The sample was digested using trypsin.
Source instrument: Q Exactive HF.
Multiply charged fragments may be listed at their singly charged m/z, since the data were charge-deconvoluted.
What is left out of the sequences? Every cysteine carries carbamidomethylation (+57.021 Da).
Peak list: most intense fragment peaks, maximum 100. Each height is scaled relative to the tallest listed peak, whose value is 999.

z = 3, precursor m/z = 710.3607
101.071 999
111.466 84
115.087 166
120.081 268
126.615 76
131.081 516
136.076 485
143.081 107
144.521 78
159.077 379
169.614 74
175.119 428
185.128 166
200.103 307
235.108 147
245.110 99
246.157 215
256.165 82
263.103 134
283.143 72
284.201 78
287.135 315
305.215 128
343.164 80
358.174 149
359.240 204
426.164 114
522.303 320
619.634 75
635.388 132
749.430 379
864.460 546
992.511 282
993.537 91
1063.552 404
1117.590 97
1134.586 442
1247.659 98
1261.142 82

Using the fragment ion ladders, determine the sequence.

Precursor m/z = 710.3607, charge = 3+, neutral mass = 2128.060 Da.

Series: y; read from: C-terminus; start: water plus a proton (19.018):
y1 175.119: +156.101 = R
y2 246.157: +71.038 = A
y3 359.240: +113.083 = L/I
y4 522.303: +163.063 = Y
y5 635.388: +113.085 = L/I
y6 749.430: +114.042 = N
y7 864.460: +115.030 = D
y8 992.511: +128.051 = Q
y9 1063.552: +71.041 = A
y10 1134.586: +71.034 = A
y11 1247.659: +113.073 = L/I
Step from the last y ion to MH+: 881.41 = unidentified residues

Beginning at a proton (1.007), read the b ions from the N-terminus:
b2 159.077: +158.070 = maybe A + S, or G + T; order not shown
b3 287.135: +128.058 = Q
b4 358.174: +71.039 = A

From b 358.174, y 1247.659 and the neutral mass: 524.24 = unidentified residues

Reading, N- to C-terminus: (158.070 Da)QA(524.24 Da)LAAQDNLYLAR (unresolved stretches are given as masses). L = Leu or Ile.

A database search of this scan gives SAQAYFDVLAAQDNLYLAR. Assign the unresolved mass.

- SA: calculated 158.069, observed 158.070
- YFDV: calculated 524.227, observed 524.24
Whole peptide: calculated 2128.059 Da, measured 2128.060.

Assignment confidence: confident, 99%
Ions assigned:
  175.12 y1
  246.16 y2
  359.24 y3
  522.30 y4
  635.39 y5
  749.43 y6
  864.46 y7
  992.51 y8
  1063.55 y9
  1134.59 y10
  1247.66 y11
  159.08 b2
  287.14 b3
  358.17 b4
  131.08 a2
  115.09 internal AA-CO
  143.08 internal AA
  185.13 internal LA
  200.10 internal AQ
  235.11 internal AY
  256.17 internal LAA
  263.10 internal FD
  426.16 internal YFD
  101.07 imm Q
  120.08 imm F
  136.08 imm Y